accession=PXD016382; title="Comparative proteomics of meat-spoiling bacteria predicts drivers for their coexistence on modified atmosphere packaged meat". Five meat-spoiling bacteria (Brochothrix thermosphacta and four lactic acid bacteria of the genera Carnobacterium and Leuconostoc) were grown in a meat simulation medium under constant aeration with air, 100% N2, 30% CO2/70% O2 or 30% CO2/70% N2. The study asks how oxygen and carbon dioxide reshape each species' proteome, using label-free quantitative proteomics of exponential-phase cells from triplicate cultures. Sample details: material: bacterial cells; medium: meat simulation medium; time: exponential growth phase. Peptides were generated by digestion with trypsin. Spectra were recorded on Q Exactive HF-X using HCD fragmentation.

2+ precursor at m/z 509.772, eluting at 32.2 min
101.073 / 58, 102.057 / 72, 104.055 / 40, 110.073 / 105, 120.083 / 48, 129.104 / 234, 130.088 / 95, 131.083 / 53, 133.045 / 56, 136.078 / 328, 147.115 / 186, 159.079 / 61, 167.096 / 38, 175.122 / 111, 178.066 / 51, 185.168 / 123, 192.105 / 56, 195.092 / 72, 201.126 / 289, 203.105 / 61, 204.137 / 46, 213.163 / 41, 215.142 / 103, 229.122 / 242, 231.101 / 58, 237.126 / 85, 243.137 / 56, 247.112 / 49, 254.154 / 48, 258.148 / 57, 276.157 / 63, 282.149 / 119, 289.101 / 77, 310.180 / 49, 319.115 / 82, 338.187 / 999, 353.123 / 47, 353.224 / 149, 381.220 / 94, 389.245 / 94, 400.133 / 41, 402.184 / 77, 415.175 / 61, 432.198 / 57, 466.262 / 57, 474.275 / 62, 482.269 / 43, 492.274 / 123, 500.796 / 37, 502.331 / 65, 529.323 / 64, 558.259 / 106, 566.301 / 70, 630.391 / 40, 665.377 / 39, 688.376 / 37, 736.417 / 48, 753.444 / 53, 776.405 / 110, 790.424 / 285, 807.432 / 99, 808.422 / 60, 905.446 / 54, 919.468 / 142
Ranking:
1) VEC(cam)QIIEK 99%
Elemental formula: C43H75N11O15S; Calculated mass: 1017.5165 Da; Explained intensity: 31%; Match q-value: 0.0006; Neutral mass: 1017.529 Da; Residues the ladder does not order: none
Peak annotations: y1 +K at 147.115, y2 +E at 276.157, y3 +I at 389.245, y4 +I at 502.331, y5 +Q at 630.391, y6 +C(cam) at 790.424, y7 +E at 919.468, b2 +VE at 229.122, y1-H2O at 129.104, y1-NH3 at 130.088, y2-H2O at 258.148, a2 at 201.126, internal-C(cam)QI at 402.184, imm. Q at 101.073, imm. E at 102.057, imm. C(cam) at 133.045